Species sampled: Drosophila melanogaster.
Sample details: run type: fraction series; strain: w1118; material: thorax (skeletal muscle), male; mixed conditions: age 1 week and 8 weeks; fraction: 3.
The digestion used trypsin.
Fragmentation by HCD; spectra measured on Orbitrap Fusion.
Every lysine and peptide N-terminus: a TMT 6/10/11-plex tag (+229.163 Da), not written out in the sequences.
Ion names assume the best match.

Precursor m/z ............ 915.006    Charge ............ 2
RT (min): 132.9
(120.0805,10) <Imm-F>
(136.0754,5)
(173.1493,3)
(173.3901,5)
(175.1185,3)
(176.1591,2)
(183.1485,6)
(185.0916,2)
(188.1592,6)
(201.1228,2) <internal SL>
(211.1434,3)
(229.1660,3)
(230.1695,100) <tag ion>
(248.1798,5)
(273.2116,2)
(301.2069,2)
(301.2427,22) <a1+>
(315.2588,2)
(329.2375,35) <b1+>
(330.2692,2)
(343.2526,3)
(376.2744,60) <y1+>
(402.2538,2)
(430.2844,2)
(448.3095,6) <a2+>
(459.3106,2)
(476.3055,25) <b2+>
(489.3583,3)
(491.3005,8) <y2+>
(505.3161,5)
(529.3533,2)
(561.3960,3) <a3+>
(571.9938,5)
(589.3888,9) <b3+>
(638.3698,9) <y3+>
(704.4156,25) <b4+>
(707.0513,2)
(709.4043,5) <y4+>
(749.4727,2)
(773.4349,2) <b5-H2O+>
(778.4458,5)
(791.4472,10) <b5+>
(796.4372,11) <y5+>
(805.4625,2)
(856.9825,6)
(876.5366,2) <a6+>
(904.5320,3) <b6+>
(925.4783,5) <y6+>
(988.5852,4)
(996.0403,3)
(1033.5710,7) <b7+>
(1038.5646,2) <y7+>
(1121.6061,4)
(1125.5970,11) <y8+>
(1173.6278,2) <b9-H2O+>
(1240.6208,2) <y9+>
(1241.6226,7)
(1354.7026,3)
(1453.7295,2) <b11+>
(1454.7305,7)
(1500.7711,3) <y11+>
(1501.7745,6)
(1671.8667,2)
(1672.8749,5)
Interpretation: VFIDSLESAFDK (99%)
Modifications: only the fixed ones
Elemental formula: C79[13C]8H135N15[15N]2O25
Calculated mass: 1828.0024 Da
Bond coverage: 11 of 11
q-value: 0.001
Protein: SD01848p (CPT2, Q8MQY1)
Position in protein: 672-683
Observed mass: 1827.997 Da
Order not shown by the fragments: none